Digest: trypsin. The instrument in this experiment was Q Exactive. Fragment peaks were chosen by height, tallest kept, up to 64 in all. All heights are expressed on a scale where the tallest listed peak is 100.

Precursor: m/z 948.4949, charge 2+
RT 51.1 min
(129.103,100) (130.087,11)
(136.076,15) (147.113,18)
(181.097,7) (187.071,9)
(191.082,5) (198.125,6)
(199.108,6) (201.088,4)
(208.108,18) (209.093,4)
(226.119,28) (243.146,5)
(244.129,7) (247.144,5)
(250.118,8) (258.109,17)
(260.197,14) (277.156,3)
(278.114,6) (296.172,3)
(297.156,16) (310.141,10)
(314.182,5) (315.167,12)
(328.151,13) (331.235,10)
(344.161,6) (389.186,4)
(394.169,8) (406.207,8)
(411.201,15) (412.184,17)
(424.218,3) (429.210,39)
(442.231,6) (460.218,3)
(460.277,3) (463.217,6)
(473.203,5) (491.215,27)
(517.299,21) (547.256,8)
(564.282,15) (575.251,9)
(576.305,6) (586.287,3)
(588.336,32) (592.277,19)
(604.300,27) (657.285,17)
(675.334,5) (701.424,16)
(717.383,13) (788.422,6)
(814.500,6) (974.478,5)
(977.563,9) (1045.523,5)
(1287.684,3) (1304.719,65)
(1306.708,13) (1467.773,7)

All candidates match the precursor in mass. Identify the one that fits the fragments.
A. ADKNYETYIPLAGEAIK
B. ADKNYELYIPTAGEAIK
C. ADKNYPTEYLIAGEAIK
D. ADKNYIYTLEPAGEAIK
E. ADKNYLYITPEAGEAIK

C fits best.

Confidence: very high, 99%
Fragment annotation:
129.103: y(1)-H2O+
130.087: y(1)-NH3+
136.076: imm(Y)
147.113: y(1)+
181.097: int PT-H2O
187.071: b(2)+
199.108: int PT
201.088: int EA
243.146: int KN
244.129: int DK
250.118: int NY-CO
258.109: int AGE
260.197: y(2)+
277.156: int YL
278.114: int NY
297.156: b(3)-H2O+
310.141: int PTE-H2O
315.167: b(3)+
328.151: int PTE
331.235: y(3)+
406.207: int KNY
411.201: b(4)-H2O+
412.184: b(4)-NH3+
429.210: b(4)+
460.218: b(8)++
460.277: y(4)+
491.215: int YPTE
517.299: y(5)+
564.282: a(5)+
575.251: b(5)-NH3+
588.336: y(6)+
592.277: b(5)+
604.300: int PTEYL
701.424: y(7)+
717.383: int PTEYLI
814.500: y(8)+
977.563: y(9)+
1287.684: y(12)-NH3+
1304.719: y(12)+
1467.773: y(13)+